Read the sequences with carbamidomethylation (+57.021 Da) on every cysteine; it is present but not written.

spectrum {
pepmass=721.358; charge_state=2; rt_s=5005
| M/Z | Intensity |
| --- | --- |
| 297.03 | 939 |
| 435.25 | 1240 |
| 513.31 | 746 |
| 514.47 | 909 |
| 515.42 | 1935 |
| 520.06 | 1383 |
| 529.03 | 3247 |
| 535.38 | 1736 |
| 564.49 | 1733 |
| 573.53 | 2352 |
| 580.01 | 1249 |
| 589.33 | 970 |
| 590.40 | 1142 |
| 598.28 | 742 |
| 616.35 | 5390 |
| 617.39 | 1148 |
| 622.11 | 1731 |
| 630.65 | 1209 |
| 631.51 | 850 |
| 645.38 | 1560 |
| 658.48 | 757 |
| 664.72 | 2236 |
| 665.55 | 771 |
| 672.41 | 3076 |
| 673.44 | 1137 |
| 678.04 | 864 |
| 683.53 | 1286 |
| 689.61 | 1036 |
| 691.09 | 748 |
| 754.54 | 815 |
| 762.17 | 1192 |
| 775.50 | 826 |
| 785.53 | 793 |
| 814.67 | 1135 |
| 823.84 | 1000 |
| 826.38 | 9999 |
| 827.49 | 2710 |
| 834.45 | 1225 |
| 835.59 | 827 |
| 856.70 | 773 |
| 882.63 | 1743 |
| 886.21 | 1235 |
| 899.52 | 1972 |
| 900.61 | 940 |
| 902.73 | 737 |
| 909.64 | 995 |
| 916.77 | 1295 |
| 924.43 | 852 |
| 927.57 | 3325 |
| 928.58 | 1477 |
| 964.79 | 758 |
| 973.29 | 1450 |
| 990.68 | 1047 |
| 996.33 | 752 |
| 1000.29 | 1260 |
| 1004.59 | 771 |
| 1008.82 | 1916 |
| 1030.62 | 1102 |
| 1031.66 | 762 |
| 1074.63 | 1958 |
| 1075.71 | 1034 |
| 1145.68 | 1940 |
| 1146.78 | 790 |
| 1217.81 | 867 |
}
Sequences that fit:
1) RLMNTPITFADY: 98%
Mods: none
Backbone bonds with an ion: 3 of 11
Peptide ends: one end was not made by the enzyme
Residues whose order the peaks leave open: R1-T5, P6-F9, D11-Y12
What each peak is: y2 +DY = 297.03 | y7 = 826.38 | b9 = 1074.63 | b10 +A = 1145.68 | b10++ = 573.53 | b9-H2O++ = 529.03 | a8 = 899.52 | b4 or y4 = 515.42 | y5 or b5 = 616.35 | y8 or b8 = 927.57 | y7 iso1 = 827.49 | b9 iso1 = 1075.71 | b10 iso1 = 1146.78

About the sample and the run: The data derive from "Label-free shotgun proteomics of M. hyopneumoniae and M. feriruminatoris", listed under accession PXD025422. The study's record names Mesomycoplasma hyopneumoniae 232 and Mycoplasma feriruminatoris. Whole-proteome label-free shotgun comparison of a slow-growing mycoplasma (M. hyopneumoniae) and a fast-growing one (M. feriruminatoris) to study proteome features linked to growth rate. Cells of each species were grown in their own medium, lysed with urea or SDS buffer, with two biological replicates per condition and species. Sample conditions: strain: 232; material: cells; medium: Hayflick medium without glucose with 0.5% sodium pyruvate; time: 48 h growth. The enzyme used for digestion was trypsin. Recorded with CID fragmentation (instrument: LTQ Orbitrap Velos). Low-resolution MS/MS; allow 0.5 m/z on fragment masses.